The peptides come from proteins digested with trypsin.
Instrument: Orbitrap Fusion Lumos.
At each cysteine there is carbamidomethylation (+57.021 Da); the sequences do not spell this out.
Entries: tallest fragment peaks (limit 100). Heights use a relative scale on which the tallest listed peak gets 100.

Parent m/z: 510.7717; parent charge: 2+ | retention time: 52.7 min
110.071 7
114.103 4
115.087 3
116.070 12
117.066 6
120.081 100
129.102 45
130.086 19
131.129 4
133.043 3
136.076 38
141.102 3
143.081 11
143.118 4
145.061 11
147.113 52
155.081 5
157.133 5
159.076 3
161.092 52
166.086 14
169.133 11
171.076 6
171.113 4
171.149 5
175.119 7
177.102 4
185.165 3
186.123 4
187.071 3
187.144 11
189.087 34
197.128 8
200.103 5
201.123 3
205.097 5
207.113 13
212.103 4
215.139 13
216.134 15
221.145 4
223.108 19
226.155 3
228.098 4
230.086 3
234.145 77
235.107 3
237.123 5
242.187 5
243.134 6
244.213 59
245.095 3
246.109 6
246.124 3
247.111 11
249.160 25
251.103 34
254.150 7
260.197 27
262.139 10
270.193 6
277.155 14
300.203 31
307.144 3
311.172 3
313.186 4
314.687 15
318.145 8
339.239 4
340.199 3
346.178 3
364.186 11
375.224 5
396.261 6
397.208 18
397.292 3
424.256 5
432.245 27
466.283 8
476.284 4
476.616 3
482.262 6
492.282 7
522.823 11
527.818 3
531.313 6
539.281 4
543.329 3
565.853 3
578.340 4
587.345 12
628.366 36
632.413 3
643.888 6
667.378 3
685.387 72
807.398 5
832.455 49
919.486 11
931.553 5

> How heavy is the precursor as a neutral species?
1019.529 Da. Working: subtract the proton mass 1.00728 from the m/z, then multiply by 2.

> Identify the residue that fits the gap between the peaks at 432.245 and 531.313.
The residue mass of valine (V) is 99.068, which matches the gap of 99.068.

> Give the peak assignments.
147.113 = y1, 262.139 = y2, 375.224 = y3, 432.245 = y4, 531.313 = y5, 628.366 = y6, 314.687 = y6^2, 685.387 = y7, 832.455 = y8, 919.486 = y9, 189.087 = b2, 129.102 = y1-18, 130.086 = y1-17, 667.378 = y7-18, 171.076 = b2-18, 318.145 = b3-18, 161.092 = a2, 254.150 = int. GPV, 311.172 = int. GPVG, 482.262 = int. PVGLD, 120.081 = immonium F

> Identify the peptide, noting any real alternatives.
TSFGPVGLDK (confidence 99%)